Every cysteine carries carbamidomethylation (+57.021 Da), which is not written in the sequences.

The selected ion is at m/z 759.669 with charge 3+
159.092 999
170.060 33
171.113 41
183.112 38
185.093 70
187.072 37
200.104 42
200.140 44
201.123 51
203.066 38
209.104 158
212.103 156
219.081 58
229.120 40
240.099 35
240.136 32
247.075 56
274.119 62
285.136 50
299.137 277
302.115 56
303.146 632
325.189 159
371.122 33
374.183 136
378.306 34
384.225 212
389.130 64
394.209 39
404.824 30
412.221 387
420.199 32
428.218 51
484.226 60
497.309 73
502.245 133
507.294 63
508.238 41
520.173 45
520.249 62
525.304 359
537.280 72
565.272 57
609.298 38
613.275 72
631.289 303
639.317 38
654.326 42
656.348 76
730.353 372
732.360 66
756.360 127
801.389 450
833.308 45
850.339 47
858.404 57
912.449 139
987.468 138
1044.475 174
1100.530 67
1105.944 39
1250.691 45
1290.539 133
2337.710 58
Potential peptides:
- SPNIIMSDADMDWAVEQAHF [99%]
Modified residues: none; Elemental formula: C99H145N25O33S2; Calculated monoisotopic mass: 2275.9878 Da; From protein: Aldehyde dehydrogenase, mitochondrial (ALDH2, P05091); Stretches of unproven order: S1-P2, S7-D8, A9-D10, M11-D12, H19-F20
Assignments: 159.09 is Imm-W, 171.11 is internal AV, 185.09 is b2, 187.07 is internal DA, 200.10 is internal QA, 201.12 is internal VE-CO, 203.07 is internal SD, 209.10 is internal AH, 212.10 is internal PN, 219.08 is internal MS, 229.12 is internal VE, 247.08 is internal DM, 274.12 is internal DW-CO, 285.14 is y2-H2O, 299.14 is b3, 302.12 is internal DW, 303.15 is y2, 325.19 is internal PNI, 374.18 is y3, 384.23 is a4, 389.13 is internal SDAD, 394.21 is b4-H2O, 412.22 is b4, 428.22 is internal AVEQ, 497.31 is a5, 502.25 is y4, 507.29 is b5-H2O, 525.30 is b5, 613.28 is y5-H2O, 631.29 is y5, 639.32 is b6-NH3, 656.35 is b6, 730.35 is y6, 801.39 is y7, 858.40 is b8, 987.47 is y8, 1044.48 is b10, 1290.54 is b12

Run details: The sample comes from Homo sapiens. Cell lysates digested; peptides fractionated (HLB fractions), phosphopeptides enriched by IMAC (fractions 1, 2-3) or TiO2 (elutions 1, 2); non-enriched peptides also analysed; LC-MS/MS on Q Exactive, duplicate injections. Ions fragmented via HCD.